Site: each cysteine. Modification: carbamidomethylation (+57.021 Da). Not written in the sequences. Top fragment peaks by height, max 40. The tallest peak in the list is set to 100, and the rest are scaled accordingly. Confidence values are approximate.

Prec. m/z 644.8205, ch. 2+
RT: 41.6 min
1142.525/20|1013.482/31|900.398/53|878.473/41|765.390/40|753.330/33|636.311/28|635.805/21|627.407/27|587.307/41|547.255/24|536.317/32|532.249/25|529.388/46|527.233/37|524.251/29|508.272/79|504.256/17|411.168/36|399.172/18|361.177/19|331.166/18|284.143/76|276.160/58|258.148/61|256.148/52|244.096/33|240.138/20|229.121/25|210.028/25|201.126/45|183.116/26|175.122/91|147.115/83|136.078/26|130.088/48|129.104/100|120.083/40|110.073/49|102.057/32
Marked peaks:
147.115  y(1) +K
276.160  y(2) +E
536.317  y(4) +FI
765.390  y(6) +ND
878.473  y(7) +L
508.272  y(8)++ +H
587.307  y(10)++ +GT
411.168  b(4)
524.251  b(5) +L
753.330  b(7) +ND
900.398  b(8) +F
1013.482  b(9) +I
1142.525  b(10) +E
129.104  y(1)-H2O
130.088  y(1)-NH3
258.148  y(2)-H2O
636.311  parent-NH3++
102.057  imm. E
110.073  imm. H
120.083  imm. F
Match: DGTHLNDFIEK (0.99)
Mods: none
Elemental formula: C56H85N15O20
Theoretical neutral mass: 1287.6095 Da
Precursor error: +13.1 ppm
Explained intensity: 58%
Protein: MarR family transcriptional regulator (CNY62_00470, A0A291BUR8)
Measured neutral mass: 1287.626 Da

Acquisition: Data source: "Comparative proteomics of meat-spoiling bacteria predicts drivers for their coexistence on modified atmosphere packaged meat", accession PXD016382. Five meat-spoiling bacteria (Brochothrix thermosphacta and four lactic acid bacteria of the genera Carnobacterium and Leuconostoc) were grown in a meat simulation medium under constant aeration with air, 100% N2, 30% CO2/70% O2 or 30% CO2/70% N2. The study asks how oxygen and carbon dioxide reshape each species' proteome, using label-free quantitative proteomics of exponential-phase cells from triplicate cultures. Sample details: material: bacterial cells; medium: meat simulation medium; time: exponential growth phase. Proteins were subjected to digestion with trypsin. These are HCD spectra acquired on Q Exactive HF-X.